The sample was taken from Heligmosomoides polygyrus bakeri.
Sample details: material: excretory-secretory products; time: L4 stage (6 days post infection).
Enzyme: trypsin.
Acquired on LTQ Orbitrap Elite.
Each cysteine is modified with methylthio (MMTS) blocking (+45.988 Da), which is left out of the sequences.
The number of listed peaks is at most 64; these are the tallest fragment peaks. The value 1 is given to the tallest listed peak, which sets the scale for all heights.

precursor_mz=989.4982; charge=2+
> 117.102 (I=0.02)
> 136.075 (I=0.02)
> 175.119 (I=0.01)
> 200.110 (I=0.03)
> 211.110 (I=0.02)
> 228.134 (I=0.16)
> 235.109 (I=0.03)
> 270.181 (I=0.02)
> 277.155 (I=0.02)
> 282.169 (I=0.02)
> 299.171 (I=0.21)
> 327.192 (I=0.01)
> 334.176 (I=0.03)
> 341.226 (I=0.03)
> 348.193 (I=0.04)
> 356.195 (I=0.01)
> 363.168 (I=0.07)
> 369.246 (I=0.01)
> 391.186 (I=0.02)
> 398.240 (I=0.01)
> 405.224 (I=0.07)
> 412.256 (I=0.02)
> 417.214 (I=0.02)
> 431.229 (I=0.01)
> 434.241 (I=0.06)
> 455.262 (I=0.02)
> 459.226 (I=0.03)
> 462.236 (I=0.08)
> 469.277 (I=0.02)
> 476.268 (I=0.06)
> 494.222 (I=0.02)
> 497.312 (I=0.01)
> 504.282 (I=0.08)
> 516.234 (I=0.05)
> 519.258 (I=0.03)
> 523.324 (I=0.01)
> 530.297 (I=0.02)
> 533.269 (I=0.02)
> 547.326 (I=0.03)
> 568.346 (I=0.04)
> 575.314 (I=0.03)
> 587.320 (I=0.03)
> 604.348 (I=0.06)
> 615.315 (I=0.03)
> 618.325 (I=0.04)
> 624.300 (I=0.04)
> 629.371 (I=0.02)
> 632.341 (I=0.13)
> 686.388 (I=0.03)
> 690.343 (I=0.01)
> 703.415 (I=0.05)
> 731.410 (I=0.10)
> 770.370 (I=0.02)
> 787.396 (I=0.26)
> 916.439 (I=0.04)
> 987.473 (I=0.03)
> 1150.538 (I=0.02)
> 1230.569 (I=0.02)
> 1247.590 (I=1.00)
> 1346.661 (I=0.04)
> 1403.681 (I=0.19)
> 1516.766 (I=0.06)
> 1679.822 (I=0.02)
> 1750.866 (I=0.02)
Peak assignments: 175.119 -> y1, 494.222 -> y4, 690.343 -> y6, 787.396 -> y7, 916.439 -> y8, 987.473 -> y9, 1150.538 -> y10, 1247.590 -> y11, 624.300 -> y11 2+, 1346.661 -> y12, 1403.681 -> y13, 1516.766 -> y14, 1679.822 -> y15, 1750.866 -> y16, 228.134 -> b2, 299.171 -> b3, 462.236 -> b4, 575.314 -> b5, 632.341 -> b6, 731.410 -> b7, 770.370 -> y7-NH3, 1230.569 -> y11-NH3, 211.110 -> b2-NH3, 615.315 -> b6-NH3, 434.241 -> a4, 547.326 -> a5, 604.348 -> a6, 703.415 -> a7, 235.109 -> internal AY, 270.181 -> internal LGV, 277.155 -> internal YL, 334.176 -> internal YLG, 348.193 -> internal AYL, 363.168 -> internal QAY, 417.214 -> internal GVPY, 431.229 -> internal VPYA, 516.234 -> internal PVGCL, 136.075 -> Y immonium
Call: VQAYLGVPYAEPPVGCLR - 0.99
Formula: C90H140N22O24S2
Precursor mass error: -1.7 ppm
Share of listed intensity explained: 81%
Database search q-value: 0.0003
Observed mass: 1976.982 Da
Residues the ladder does not order: V1-Q2, P13-V14, G15-L17